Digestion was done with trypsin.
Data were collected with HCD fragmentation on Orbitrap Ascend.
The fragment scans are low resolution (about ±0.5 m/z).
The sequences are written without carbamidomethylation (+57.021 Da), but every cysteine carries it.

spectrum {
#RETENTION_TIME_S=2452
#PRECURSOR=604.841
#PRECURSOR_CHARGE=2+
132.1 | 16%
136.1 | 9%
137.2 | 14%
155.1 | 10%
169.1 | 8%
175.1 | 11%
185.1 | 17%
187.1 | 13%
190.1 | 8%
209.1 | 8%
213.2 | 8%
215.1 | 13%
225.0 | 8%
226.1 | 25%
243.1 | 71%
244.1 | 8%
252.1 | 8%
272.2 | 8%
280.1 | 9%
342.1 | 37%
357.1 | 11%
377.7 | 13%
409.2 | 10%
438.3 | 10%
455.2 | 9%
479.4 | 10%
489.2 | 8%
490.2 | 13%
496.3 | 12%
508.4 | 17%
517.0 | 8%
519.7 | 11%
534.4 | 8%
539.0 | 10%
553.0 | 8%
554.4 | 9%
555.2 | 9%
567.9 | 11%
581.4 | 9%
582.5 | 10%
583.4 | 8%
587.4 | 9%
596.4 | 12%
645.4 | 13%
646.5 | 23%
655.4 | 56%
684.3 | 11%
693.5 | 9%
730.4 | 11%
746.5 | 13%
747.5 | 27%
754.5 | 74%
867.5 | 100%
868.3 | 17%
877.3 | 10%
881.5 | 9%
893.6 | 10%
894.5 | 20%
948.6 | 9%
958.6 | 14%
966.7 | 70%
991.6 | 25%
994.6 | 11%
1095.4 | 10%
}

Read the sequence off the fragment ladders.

The precursor at m/z 604.841 with charge 2+ has a neutral mass of 1207.667 Da.

y ladder, read from the C-terminal end, beginning with water plus a proton (19.018):
y? 185.1: +166.1 = an unassigned stretch
y? 272.2: +87.1 = S
y? 409.2: +137.0 = H
y? 508.4: +99.2 = V
y? 655.4: +147.0 = F
y? 754.5: +99.1 = V
y? 867.5: +113.0 = L/I
y? 966.7: +99.2 = V
Between the last y ion and the whole peptide (MH+): 242.0 = a gap that may be E + L/I, or K/Q + N (this step gives no order)

From the N-terminus, the b series, with one proton (1.007) as its origin:
b2 243.1: +242.1 = a gap that may be E + L/I, or K/Q + N (this step gives no order)
b3 342.1: +99.0 = V
b4 455.2: +113.1 = L/I
b5 554.4: +99.2 = V

These steps get as far as (242.1 Da)VLVFVHS(166.1 Da), leaving the gaps open. L is written for L/I.

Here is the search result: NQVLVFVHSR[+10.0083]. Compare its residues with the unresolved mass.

Gap 242.1 -> NQ (242.102)
Gap 166.1 -> R[+10.0083] (166.109)
Calculated mass 1207.670 Da; observed 1207.667 Da.

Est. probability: 99%
Matched peaks:
185.1	y1
272.2	y2
409.2	y3
508.4	y4
655.4	y5
754.5	y6
867.5	y7
966.7	y8
243.1	b2
342.1	b3
455.2	b4
554.4	b5
948.6	y8-H2O
225.0	b2-H2O
226.1	b2-NH3
438.3	b4-NH3
684.3	b6-NH3
215.1	a2